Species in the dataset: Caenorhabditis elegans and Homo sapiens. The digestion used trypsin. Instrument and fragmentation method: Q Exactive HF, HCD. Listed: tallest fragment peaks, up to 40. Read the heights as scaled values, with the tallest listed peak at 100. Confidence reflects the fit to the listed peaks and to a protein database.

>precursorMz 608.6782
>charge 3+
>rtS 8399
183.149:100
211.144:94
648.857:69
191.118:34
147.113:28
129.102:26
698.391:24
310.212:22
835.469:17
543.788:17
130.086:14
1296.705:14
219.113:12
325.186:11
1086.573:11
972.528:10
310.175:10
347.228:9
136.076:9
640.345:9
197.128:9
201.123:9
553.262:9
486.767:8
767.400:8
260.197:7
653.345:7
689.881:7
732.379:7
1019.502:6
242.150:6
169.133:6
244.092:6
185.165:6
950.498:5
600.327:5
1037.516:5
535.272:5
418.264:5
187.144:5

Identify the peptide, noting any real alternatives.
FAPIVPINHGNVFASIK
Chance of being right: 0.99

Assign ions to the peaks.
| m/z | ion |
|---|---|
| 129.10 | y1-18 |
| 130.09 | y1-17 |
| 147.11 | y1 |
| 169.13 | internal VP-28 |
| 183.15 | internal PI-28 |
| 191.12 | a2 |
| 197.13 | internal VP |
| 201.12 | y4-17(2+) |
| 211.14 | internal PI |
| 219.11 | b2 |
| 260.20 | y2 |
| 310.21 | internal PIV |
| 325.19 | internal PIN |
| 347.23 | y3 |
| 418.26 | y4 |
| 486.77 | y9(2+) |
| 535.27 | y10-17(2+) |
| 543.79 | y10(2+) |
| 600.33 | y11(2+) |
| 640.35 | y12-17(2+) |
| 648.86 | y12(2+) |
| 689.88 | y13-17(2+) |
| 698.39 | y13(2+) |
| 835.47 | y8 |
| 972.53 | y9 |
| 1086.57 | y10 |
| 1296.71 | y12 |